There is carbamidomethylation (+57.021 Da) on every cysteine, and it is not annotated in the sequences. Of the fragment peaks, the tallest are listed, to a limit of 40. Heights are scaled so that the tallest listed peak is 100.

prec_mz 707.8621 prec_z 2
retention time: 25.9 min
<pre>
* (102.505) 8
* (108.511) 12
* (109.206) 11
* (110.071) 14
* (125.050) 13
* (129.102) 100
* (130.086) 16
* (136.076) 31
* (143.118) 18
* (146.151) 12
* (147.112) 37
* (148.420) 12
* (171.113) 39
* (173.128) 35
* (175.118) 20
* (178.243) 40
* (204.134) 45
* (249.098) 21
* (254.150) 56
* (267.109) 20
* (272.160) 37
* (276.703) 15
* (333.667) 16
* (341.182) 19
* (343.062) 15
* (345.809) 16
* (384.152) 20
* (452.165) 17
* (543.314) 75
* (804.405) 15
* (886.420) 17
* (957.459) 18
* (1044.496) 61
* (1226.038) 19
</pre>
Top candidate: VATVSANNDPEIGK
Probability correct: 0.99
Theoretical neutral mass: 1413.7100 Da
Cleavages seen: 8 of 13
Peptide ends: one end was not made by the enzyme
Stretches of unproven order: V1-A2, N7-D9, P10-I12
Annotation: y1-H2O 129.102 | y1-NH3 130.086 | a2 143.118 | y1 147.112 | b2 171.113 | y2 204.134 | b3-H2O 254.150 | b3 272.160 | y5 543.314 | y8 886.420 | y9 957.459 | y10 1044.496

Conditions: Taxon: Prevotella intermedia ATCC 25611 = DSM 20706. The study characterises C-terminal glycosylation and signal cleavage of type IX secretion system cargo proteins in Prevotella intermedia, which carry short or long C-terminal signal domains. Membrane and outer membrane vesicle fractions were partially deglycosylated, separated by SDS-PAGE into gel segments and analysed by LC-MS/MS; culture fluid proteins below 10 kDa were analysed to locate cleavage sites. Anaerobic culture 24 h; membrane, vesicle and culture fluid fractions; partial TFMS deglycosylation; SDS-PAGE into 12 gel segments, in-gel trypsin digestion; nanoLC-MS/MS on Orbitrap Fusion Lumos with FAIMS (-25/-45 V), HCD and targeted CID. Sample details: strain: ATCC 25611; medium: brain-heart infusion and tryptic soy broth with hemin, vitamin K and cysteine; time: 24 h growth. Enzyme used for proteolysis: trypsin. The mass spectrometer was Orbitrap Fusion Lumos.